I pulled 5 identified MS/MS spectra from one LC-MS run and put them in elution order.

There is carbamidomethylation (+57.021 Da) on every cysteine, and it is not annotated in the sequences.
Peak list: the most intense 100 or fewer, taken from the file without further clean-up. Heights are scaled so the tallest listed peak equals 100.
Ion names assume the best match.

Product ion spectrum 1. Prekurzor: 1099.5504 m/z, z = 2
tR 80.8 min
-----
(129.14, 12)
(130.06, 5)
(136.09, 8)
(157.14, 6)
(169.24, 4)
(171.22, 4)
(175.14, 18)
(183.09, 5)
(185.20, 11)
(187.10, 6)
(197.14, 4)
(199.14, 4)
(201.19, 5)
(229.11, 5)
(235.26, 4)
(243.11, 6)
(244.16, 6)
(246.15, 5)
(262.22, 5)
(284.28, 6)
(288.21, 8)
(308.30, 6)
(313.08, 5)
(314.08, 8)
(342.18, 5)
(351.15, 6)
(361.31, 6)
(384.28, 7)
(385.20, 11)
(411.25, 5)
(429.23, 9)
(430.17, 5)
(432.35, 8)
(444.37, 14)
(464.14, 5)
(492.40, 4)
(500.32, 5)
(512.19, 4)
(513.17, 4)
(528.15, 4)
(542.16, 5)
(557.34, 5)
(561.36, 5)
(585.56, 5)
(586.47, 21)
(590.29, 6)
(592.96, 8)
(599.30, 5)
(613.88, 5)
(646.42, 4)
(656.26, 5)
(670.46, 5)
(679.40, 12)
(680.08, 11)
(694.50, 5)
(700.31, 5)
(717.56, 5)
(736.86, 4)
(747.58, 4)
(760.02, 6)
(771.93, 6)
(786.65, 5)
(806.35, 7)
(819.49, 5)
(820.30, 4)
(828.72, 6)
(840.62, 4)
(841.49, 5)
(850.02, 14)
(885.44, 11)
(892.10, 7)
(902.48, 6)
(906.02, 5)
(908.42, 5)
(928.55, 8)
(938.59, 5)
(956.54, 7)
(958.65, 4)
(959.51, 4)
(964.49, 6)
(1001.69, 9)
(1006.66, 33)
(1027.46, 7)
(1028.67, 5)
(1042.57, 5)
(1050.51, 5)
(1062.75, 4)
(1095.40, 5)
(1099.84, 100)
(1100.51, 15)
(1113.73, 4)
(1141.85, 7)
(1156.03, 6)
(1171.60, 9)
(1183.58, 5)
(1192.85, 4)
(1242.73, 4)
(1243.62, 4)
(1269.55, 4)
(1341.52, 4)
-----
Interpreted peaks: 175.14 (y1 +R) | 444.37 (y3 +LR) | 1001.69 (y8) | 1171.60 (y10 +LG) | 586.47 (y10++) | 679.40 (y12++ +AD) | 850.02 (y15++ +PED) | 885.44 (y16++ +A) | 1006.66 (y18++ +LE) | 187.10 (b2 +AD) | 429.23 (b4 +LE) | 500.32 (b5 +A) | 1027.46 (b10) | 157.14 (y1-H2O) | 411.25 (b4-H2O)
Ranking:
#1 ADLEAPEDADLGTEVLDLRR (0.99)
Elemental formula: C92H152N26O36; Precursor error: -0.0 ppm; Share of listed intensity explained: 24%; From protein: NAD(+) diphosphatase (MSMEG_1946, A0QTS4); Observed mass: 2197.086 Da; Order not fixed by the main ion series: A1-D2, L3-E4, P6-D8, A9-D10, L11-G12, T13-D17, L18-R19

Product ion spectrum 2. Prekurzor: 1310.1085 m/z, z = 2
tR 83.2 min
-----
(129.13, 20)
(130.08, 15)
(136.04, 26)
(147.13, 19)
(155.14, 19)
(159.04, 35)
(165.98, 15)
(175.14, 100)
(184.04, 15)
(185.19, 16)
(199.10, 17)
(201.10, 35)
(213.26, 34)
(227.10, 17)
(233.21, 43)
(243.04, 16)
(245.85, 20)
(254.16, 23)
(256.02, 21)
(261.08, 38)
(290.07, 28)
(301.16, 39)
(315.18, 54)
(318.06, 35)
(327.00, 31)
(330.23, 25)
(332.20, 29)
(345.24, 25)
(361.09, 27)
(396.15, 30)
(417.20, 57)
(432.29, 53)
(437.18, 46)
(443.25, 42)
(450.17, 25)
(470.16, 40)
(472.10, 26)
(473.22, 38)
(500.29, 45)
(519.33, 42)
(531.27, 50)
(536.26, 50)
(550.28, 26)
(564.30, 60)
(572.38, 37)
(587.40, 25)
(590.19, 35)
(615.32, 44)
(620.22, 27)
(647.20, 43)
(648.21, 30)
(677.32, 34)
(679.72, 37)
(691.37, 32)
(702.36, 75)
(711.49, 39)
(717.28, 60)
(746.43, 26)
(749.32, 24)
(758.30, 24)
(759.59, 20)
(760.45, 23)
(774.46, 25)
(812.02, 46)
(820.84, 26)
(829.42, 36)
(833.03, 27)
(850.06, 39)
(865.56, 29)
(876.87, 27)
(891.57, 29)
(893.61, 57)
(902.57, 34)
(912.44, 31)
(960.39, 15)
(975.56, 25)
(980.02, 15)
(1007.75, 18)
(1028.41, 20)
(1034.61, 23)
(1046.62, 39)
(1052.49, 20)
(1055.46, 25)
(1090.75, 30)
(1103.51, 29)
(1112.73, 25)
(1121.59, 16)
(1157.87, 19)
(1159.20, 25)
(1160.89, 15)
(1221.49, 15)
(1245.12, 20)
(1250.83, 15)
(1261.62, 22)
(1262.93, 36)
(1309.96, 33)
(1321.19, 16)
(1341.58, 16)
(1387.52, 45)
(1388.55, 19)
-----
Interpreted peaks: 147.13 (y1 +K) | 315.18 (y3 +PA) | 473.22 (y5 +GT) | 702.36 (y8 +GTA) | 1387.52 (y15) | 564.30 (b5) | 1103.51 (b10) | 129.13 (y1-H2O) | 437.18 (a4) | 536.26 (a5) | 1028.41 (y12-H2O or y21++) | 136.04 (immonium Y) | 1388.55 (y15 isotope)
Ranking:
#1 FGPYVTEVLPEPEDGGDDGTAGTPAK (0.90)
Elemental formula: C115H171N27O43; Precursor error: +0.0 ppm; Share of listed intensity explained: 16%; From protein: DNA topoisomerase 1 (topA, A0R5D9); Observed mass: 2618.202 Da; Order not fixed by the main ion series: F1-V5, T6-P10, P12-D18, G19-A21, G22-T23, P24-A25

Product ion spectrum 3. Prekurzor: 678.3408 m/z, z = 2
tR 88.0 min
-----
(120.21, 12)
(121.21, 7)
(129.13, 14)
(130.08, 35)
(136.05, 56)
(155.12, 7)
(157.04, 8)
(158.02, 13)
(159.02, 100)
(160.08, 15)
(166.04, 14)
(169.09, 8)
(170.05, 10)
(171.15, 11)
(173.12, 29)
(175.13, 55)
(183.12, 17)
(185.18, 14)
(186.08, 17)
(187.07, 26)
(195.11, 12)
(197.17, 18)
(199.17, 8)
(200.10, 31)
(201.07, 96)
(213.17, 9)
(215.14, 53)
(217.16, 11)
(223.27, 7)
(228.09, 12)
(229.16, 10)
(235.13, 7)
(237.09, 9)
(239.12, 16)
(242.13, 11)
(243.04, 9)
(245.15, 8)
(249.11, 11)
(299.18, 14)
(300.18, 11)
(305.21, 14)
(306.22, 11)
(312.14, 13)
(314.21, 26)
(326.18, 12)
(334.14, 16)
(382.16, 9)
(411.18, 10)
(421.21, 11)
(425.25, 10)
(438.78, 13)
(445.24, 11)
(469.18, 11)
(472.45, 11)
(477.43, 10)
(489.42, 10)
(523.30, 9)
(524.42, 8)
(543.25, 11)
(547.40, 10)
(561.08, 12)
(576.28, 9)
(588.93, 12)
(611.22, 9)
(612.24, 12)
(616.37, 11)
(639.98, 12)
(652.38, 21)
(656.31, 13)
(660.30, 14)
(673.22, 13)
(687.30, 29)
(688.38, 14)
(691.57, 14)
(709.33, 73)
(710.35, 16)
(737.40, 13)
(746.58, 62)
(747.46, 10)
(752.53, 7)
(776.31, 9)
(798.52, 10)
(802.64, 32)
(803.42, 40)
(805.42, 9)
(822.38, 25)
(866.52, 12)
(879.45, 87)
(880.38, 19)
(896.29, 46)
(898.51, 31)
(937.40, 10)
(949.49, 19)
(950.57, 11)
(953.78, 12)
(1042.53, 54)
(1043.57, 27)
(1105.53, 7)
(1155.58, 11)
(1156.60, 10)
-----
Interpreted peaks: 175.13 (y1 +R) | 652.38 (y5) | 709.33 (y6 +G) | 822.38 (y7 +I) | 879.45 (y8 +G) | 1042.53 (y9 +Y) | 1155.58 (y10 +I) | 201.07 (b2 +AE) | 314.21 (b3 +I) | 157.04 (y1-H2O) | 305.21 (y2-NH3) | 805.42 (y7-NH3) | 183.12 (b2-H2O) | 173.12 (a2) | 120.21 (immonium F) | 136.05 (immonium Y) | 159.02 (immonium W) | 710.35 (y6 isotope) | 880.38 (y8 isotope) | 1043.57 (y9 isotope) | 1156.60 (y10 isotope)
Ranking:
#1 AEIYGIGGSWFR (0.99)
Elemental formula: C64H90N16O17; Precursor error: +0.0 ppm; Share of listed intensity explained: 40%; Observed mass: 1354.667 Da; Order not fixed by the main ion series: A1-E2, G8-F11

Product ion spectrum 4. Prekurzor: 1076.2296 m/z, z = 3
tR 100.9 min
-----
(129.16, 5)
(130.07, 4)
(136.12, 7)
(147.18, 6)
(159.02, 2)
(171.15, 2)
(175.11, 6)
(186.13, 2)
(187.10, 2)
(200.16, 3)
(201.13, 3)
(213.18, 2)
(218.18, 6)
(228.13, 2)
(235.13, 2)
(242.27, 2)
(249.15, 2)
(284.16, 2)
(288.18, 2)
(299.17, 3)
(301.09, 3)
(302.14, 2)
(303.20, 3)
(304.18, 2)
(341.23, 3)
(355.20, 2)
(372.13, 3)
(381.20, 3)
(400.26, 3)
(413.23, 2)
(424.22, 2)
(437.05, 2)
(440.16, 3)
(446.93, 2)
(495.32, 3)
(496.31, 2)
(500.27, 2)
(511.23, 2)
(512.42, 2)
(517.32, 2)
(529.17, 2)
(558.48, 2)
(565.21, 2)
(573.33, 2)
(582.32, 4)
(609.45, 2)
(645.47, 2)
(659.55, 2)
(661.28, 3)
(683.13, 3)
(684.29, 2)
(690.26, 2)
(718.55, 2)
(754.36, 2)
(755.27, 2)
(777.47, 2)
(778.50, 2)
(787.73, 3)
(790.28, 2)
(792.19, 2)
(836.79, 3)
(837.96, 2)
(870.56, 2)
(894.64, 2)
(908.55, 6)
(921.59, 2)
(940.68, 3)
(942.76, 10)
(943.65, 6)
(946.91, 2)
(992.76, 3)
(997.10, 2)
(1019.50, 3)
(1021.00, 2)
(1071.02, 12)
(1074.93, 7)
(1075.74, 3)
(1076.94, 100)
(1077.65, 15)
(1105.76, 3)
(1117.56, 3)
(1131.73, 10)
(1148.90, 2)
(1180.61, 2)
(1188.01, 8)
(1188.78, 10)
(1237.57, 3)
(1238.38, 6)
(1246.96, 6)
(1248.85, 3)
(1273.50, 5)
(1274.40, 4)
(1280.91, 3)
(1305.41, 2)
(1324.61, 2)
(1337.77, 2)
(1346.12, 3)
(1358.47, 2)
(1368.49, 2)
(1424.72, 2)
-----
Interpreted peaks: 147.18 (y1 +K) | 218.18 (y2 +A) | 381.20 (y3 +Y) | 495.32 (y5 +GG) | 582.32 (y6 +S) | 754.36 (y8 +AT) | 778.50 (y15++) | 777.47 (b6) | 659.55 (b11++) | 836.79 (b14++ +VVR) | 942.76 (b16++ +PD) | 1188.01 (b20++) | 1237.57 (b21++ +V) | 129.16 (y1-H2O) | 200.16 (y2-H2O) | 136.12 (immonium Y)
Ranking:
#1 FNEDDRLLSLNVVRPDTYLLVATSGGYAK (0.90)
Elemental formula: C144H228N38O46; Precursor error: -0.0 ppm; Share of listed intensity explained: 16%; From protein: DNA gyrase subunit A (gyrA, P48354); Observed mass: 3225.667 Da; Order not fixed by the main ion series: F1-R6, L7-N11, V12-R14, P15-D16, T17-L20, A22-T23

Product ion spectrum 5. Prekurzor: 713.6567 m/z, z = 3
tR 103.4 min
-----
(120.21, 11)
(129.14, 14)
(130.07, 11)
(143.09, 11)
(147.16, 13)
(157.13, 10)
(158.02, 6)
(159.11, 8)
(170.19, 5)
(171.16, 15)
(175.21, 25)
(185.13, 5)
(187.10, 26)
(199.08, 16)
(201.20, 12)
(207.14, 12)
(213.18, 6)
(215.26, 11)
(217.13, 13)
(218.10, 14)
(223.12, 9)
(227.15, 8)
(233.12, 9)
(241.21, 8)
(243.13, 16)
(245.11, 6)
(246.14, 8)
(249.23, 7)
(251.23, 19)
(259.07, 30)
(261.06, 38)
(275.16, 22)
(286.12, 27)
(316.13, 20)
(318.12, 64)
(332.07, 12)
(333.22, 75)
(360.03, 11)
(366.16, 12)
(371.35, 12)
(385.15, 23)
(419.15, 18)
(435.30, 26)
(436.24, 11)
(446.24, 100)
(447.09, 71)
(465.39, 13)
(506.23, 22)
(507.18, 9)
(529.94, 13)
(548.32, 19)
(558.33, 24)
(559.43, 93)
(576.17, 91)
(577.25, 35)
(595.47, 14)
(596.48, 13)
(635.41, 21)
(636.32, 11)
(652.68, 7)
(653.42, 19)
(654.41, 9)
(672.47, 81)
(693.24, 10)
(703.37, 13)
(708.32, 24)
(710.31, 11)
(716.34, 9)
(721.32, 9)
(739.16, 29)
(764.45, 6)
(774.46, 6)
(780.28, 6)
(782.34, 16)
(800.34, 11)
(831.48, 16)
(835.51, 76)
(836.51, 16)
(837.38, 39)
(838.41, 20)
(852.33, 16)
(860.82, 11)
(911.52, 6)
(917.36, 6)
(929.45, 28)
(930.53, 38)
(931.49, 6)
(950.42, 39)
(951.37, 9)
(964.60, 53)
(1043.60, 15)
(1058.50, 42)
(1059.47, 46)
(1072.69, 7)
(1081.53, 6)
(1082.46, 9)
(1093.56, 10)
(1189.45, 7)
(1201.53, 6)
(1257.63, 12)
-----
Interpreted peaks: 147.16 (y1 +K) | 275.16 (y3 +GA) | 435.30 (y4 +C) | 506.23 (y5 +A) | 577.25 (y6 +A) | 708.32 (y7 +M) | 837.38 (y8 +E) | 419.15 (y8++) | 950.42 (y9 +L) | 1081.53 (y10 +M) | 251.23 (b2 +HL) | 366.16 (b3 +D) | 653.42 (b6 +TVS) | 800.34 (b7 +F) | 929.45 (b8 +E) | 465.39 (b8++) | 1058.50 (b9 +E) | 529.94 (b9++) | 1189.45 (b10 +M) | 595.47 (b10++) | 716.34 (b12++ +LE) | 129.14 (y1-H2O) | 233.12 (b2-H2O) | 548.32 (b5-H2O) | 911.52 (b8-H2O) | 223.12 (a2) | 218.10 (y2 or y4++) | 782.34 (b13++ or b7-H2O) | 120.21 (immonium F) | 507.18 (y5 isotope) | 654.41 (b6 isotope) | 838.41 (y8 isotope) | 951.37 (y9 isotope)
Ranking:
#1 HLDTVSFEEMLEMAACGAK (0.99)
Elemental formula: C90H143N23O31S3; Precursor error: +0.0 ppm; Share of listed intensity explained: 28%; From protein: Aspartokinase (ask, I7GFK4); Observed mass: 2137.948 Da; Order not fixed by the main ion series: H1-L2, T4-S6, G17-A18

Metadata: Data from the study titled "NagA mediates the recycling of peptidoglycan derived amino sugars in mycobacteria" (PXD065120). The sample under study is from Mycolicibacterium smegmatis. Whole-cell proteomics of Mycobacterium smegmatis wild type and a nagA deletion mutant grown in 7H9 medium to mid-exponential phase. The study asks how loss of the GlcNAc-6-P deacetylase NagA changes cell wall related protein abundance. Sample conditions: material: whole cells; medium: Middlebrook 7H9; time: mid-exponential phase (OD600 0.8); genotype: wild type. Protease for the digest: trypsin. Mass spectrometer used: Orbitrap Fusion. Low-resolution MS/MS; allow 0.5 m/z on fragment masses.